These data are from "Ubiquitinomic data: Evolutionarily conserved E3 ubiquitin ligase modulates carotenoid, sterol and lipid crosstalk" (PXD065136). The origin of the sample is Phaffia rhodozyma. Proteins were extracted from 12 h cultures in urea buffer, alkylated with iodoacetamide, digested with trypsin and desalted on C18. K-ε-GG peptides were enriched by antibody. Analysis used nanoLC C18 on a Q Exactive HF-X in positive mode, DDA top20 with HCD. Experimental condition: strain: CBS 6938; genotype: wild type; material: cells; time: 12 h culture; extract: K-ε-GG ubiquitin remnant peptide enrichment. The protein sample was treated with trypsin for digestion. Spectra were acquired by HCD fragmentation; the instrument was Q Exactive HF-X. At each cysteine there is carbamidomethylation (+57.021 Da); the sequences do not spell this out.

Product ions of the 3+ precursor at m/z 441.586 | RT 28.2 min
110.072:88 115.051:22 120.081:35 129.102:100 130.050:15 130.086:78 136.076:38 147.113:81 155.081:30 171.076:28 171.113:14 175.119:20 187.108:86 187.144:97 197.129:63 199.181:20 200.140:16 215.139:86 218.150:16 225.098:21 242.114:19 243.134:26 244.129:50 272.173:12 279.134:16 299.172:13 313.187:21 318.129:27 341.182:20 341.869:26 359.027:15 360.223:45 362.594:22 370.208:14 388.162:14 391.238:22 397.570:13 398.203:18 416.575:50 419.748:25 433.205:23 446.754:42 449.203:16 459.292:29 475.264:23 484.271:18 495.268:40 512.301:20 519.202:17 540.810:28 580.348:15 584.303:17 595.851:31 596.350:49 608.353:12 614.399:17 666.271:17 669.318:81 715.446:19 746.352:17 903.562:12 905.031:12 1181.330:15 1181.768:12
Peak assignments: 147.113 = y1+, 360.223 = y4+, 459.292 = y5+, 596.350 = y6+, 419.748 = y7++, 484.271 = y8++, 540.810 = y9++, 243.134 = b2+, 129.102 = y1-H2O+, 130.086 = y1-NH3+, 475.264 = y8-H2O++, 215.139 = a2+, 313.187 = int VGGV, 110.072 = imm H
Best candidate: ELLEK(gg)HVGGVK 0.99
PTMs: a diglycine remnant of ubiquitin on K5 | Chemical formula: C58H99N17O18 | Monoisotopic mass: 1321.7354 Da | Matched intensity: 35% | Bonds covered: 7 of 10 | From protein: Sds3-like (A0A0F7SH68) | Species: Phaffia rhodozyma | Residues the ladder does not order: E1-L2, G8-V10
Looks chimeric with: HSYMFAK, 2+, precursor 442.21. Ions: 218.150 = y2+, 225.098 = b2+, 388.162 = b3+, 519.202 = b4+, 666.271 = b5+, 746.352 = y6+